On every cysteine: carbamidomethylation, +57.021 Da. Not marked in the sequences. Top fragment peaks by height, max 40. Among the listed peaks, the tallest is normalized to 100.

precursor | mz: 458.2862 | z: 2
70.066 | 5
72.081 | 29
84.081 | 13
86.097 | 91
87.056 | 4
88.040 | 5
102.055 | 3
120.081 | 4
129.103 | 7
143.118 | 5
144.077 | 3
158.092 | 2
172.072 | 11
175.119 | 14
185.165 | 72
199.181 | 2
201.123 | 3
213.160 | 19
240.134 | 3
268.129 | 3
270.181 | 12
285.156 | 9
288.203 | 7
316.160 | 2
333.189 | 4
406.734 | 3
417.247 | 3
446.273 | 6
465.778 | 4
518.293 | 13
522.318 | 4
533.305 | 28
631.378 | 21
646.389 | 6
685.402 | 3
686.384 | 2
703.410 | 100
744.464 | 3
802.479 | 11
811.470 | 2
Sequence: LVGLSLASR (99%)
Modifications: none
Molecular formula: C40H74N12O12
Theoretical neutral mass: 914.5549 Da
Cleavages seen: 7 of 8
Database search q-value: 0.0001
Precursor neutral mass: 914.558 Da
Annotation:
y1: 175.12
y3: 333.19
y4: 446.27
y5: 533.31
y6: 646.39
y7: 703.41
y8: 802.48
b2: 213.16
b3: 270.18
y1-NH3: 158.09
y3-NH3: 316.16
y7-H2O: 685.40
y7-NH3: 686.38
a2: 185.17
internal LS: 201.12
imm(V): 72.08
imm(L/I): 86.10

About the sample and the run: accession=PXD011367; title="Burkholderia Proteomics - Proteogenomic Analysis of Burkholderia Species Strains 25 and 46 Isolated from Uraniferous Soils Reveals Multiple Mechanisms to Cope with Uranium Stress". Sample from Burkholderia sp. H5.7(2011). Sample conditions: strain: SRS-46; genome: SAMN08567954; material: cells; treatment: untreated (no uranium); dose: 0 µM uranium; time: 1 day; medium: 4 M medium with 0.04% yeast extract. Digested with trypsin. Spectra were acquired on Q Exactive.